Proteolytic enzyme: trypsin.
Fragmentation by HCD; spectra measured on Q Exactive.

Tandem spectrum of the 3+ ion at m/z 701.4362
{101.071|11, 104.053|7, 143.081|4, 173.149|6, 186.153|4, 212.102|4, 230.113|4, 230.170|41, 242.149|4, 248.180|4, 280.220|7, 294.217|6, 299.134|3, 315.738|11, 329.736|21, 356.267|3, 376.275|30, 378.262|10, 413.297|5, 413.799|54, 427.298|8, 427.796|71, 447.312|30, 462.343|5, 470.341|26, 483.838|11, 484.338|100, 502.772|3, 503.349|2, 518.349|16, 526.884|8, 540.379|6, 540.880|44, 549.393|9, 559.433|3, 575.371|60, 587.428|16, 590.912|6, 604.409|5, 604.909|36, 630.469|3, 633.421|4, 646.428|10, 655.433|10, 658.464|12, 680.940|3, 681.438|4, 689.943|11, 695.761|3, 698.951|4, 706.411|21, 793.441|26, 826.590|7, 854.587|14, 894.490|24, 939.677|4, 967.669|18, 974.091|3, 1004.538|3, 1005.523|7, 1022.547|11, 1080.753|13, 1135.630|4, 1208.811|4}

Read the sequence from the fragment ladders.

A precursor at m/z 701.4362 with charge 3+ means a neutral mass of 2101.287 Da.

y series (read from the C-terminus; start 19.018, water plus a proton):
y1 376.275: +357.257 = K(+229.16)
y2 447.312: +71.037 = A
y3 518.349: +71.037 = A
y4 575.371: +57.022 = G
y5 706.411: +131.040 = M
y6 793.441: +87.030 = S
y7 894.490: +101.049 = T
y8 1022.547: +128.057 = Q
y9 1135.630: +113.083 = L/I
Difference between MH+ and the last y ion: 966.66 = a gap, not read here

The b series goes from the N-terminus, and its starting value is a proton (1.007):
b1 587.428: +586.421 = K(+229.16) with the terminal +229.16
b2 658.464: +71.036 = A
b4 854.587: +196.123 = a gap that could be P + V
b5 967.669: +113.082 = L/I
b6 1080.753: +113.084 = L/I
b7 1208.811: +128.058 = Q

Partial sequence: (tmt)-K(tmt)A<196.123>LLQTSMGAAK(tmt). L stands for leucine or isoleucine, which have the same mass.

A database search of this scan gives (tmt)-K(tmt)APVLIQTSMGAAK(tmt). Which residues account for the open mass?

Gap 196.123 -> PV (196.121)
Peptide mass: 2101.290 Da (calculated).

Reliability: high, 99%
What each peak is:
ion	m/z
imm(Q)	101.071
imm(M)	104.053
internal-AA	143.081
internal-QT-H2O	212.102
internal-QT	230.113
cleaved tag	230.170
internal-IQ	242.149
b1(2+)	294.217
b2(2+)	329.736
y1	376.275
b3(2+)	378.262
b4(2+)	427.796
y2	447.312
b5(2+)	484.338
y8-H2O(2+)	502.772
y3	518.349
b6(2+)	540.880
a1	559.433
y4	575.371
b1	587.428
b7(2+)	604.909
a2	630.469
b8-H2O(2+)	646.428
b8(2+)	655.433
b2	658.464
b9-H2O(2+)	689.943
p-NH3(3+)	695.761
b9(2+)	698.951
y5	706.411
y6	793.441
a4	826.590
b4	854.587
y7	894.490
a5	939.677
b5	967.669
y8-H2O	1004.538
y8-NH3	1005.523
y8	1022.547
b6	1080.753
y9	1135.630
b7	1208.811